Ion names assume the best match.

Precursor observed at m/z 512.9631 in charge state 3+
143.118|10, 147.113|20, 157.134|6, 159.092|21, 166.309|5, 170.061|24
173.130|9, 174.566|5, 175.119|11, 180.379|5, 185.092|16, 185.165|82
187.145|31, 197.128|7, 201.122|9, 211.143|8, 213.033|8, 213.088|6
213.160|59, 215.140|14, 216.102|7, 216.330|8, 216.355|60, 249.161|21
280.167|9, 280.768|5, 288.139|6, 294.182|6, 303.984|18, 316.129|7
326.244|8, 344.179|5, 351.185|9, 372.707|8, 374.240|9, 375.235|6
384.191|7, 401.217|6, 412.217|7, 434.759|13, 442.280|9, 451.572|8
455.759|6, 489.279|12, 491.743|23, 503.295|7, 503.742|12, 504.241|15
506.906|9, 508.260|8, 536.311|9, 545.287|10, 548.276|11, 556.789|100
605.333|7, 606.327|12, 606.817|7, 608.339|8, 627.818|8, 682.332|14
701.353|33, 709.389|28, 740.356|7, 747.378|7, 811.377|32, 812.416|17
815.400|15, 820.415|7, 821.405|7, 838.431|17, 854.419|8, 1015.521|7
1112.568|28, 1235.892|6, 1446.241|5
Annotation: y1 147.11 | y4 489.28 | y6 701.35 | y6²⁺ 351.19 | y7 815.40 | y9 1015.52 | y9²⁺ 508.26 | y10 1112.57 | y10²⁺ 556.79 | y11²⁺ 606.33 | b2 213.16 | b3 326.24 | y10-NH3²⁺ 548.28 | a2 185.17 | internal PSLN 412.22
Likeliest peptide: IVIVPSLNPDGREK (prob. 99%)
Elemental formula: C68H117N19O21
Theoretical neutral mass: 1535.8671 Da
Share of listed intensity explained: 38%
Source protein: Carboxypeptidase D (CPD, E1BLR9)
Position in protein: 1027-1040
Protein's organism: Bos taurus
Neutral mass: 1535.867 Da
Likely also present: WETSFNLK, 2+, precursor 512.76. Ions: b2 316.13 | y3 374.24 | y5 608.34 | y6 709.39 | y7 838.43

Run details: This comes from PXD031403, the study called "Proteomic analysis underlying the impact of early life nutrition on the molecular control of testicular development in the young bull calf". Source organism: Bos taurus. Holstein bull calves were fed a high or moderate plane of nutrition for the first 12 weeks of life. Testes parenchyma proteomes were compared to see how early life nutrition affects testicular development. Sample conditions: material: testes parenchyma. Protein digestion was performed with trypsin. Acquisition details: instrument Q Exactive, fragmentation HCD.